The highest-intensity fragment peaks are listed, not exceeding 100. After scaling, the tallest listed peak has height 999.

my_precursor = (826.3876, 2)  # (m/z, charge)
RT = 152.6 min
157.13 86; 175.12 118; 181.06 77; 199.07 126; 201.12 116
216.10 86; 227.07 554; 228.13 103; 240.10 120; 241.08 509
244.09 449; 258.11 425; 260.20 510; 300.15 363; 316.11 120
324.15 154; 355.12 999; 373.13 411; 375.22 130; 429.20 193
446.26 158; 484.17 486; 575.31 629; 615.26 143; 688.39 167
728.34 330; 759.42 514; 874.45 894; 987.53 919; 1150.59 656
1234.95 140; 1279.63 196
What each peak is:
m/z 260.20: y2 +IK
m/z 375.22: y3 +D
m/z 446.26: y4 +A
m/z 575.31: y5 +E
m/z 688.39: y6 +I
m/z 759.42: y7 +A
m/z 874.45: y8 +D
m/z 987.53: y9 +I
m/z 1150.59: y10 +Y
m/z 1279.63: y11 +E
m/z 373.13: b3 +EDQ
m/z 227.07: b2-H2O
m/z 355.12: b3-H2O
m/z 484.17: b4-H2O
m/z 216.10: int(DQ-CO)
m/z 240.10: int(QE-H2O)
m/z 244.09: int(DQ)
m/z 258.11: int(QE)
m/z 300.15: int(IDA)
m/z 316.11: int(EAD)
m/z 429.20: int(DAIE)
Candidate peptides: {"EDQEYIDAIEADIK": "almost certain"}
Mods: none; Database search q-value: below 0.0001; From protein: Glutamine--tRNA ligase (glnS, Q9I2U8); Protein positions: 75-88; Neutral mass: 1650.761 Da

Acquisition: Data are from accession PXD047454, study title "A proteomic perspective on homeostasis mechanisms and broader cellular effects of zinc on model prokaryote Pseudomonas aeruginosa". Taxonomy: Pseudomonas aeruginosa PAO1. Sample details: material: cells; medium: M9 minimal medium; time: 16 h (mid-log phase). For digestion, trypsin was used. MS used: Q Exactive.